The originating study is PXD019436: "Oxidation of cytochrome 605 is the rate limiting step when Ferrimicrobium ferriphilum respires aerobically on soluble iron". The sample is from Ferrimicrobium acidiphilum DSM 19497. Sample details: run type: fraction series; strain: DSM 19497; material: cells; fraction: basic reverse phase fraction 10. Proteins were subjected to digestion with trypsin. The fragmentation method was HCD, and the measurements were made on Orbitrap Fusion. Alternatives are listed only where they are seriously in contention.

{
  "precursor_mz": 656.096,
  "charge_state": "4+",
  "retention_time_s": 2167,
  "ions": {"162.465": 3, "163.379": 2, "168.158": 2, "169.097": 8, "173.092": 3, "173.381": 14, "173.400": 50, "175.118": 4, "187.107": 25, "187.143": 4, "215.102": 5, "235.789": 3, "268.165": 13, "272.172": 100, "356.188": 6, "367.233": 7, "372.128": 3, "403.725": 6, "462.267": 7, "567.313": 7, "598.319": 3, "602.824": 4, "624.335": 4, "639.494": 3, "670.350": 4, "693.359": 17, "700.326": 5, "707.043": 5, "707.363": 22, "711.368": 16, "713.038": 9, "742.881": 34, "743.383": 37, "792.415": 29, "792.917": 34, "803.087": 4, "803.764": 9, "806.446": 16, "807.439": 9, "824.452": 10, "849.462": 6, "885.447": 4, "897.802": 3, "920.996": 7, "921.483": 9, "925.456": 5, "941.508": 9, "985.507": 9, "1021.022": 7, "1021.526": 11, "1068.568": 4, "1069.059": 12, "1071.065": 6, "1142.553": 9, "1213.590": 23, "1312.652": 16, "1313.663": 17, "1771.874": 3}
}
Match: DVPAVVAEGSIVATSFHPEISKDPR (99%)
Protein's organism: Ferrimicrobium acidiphilum
Residues the ladder does not order: D1-V2, P3-V6, G9-S10, S15-H17, P18-D23
Peaks accounted for:
175.12: y1
187.11: a2
215.10: b2
268.17: internal VPA
272.17: y2
367.23: internal VPAV
567.31: internal PAVVAE
707.36: y12(2+)
742.88: y13(2+)
743.38: y13(2+) 13C
792.42: y14(2+)
792.92: y14(2+) 13C
803.09: y23(3+)
921.00: y17(2+)
925.46: b10
941.51: y8
985.51: y18(2+)
1021.02: y19(2+)
1021.53: y19(2+) 13C
1312.65: y11
1313.66: y11 13C